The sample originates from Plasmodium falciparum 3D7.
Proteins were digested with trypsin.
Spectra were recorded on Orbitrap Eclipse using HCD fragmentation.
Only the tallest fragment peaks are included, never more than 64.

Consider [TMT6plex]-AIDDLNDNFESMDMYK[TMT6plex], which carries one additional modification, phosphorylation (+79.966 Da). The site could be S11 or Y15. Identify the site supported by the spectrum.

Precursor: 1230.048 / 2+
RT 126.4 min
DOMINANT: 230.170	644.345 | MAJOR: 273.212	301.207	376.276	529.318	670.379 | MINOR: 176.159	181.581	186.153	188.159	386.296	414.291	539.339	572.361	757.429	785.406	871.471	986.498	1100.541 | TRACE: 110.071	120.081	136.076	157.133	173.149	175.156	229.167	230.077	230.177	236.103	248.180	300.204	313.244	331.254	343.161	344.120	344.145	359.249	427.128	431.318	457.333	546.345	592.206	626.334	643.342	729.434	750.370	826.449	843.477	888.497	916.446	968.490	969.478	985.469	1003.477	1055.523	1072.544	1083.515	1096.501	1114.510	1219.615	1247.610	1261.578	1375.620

Site: S11. Peptide: [TMT6plex]-AIDDLNDNFES[Phospho]MDMYK[TMT6plex]. Ion(s) y2+ at 539.339, y3+ at 670.379 and y4+ at 785.406: match for S11, no match for Y15.

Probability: 99%
Fragment assignments: intact tag (230.170), b4+ (644.345), b1+ (301.207), b3+ (529.318), y1+ (376.276), a1+ (273.212), y3+ (670.379), b7+ (986.498), y2+ (539.339), b2+ (414.291), a2+ (386.296), b5+ (757.429), b6+ (871.471), b8+ (1100.541), y4+ (785.406), imm F (120.081), y7-H3PO4+ (1114.510), y5+ (916.446), imm Y (136.076), internal ND (230.077), y6-H3PO4+ (985.469), a5+ (729.434), y9-H3PO4+ (1375.620), internal IDD (344.145), a6+ (843.477), a8+ (1072.544), a9+ (1219.615), y8-H3PO4+ (1261.578), b4-H2O+ (626.334), b9+ (1247.610), b8-NH3+ (1083.515), b7-NH3+ (969.478), b7-H2O+ (968.490), internal DLN (343.161), y1-NH3+ (359.249), internal NDN (344.120)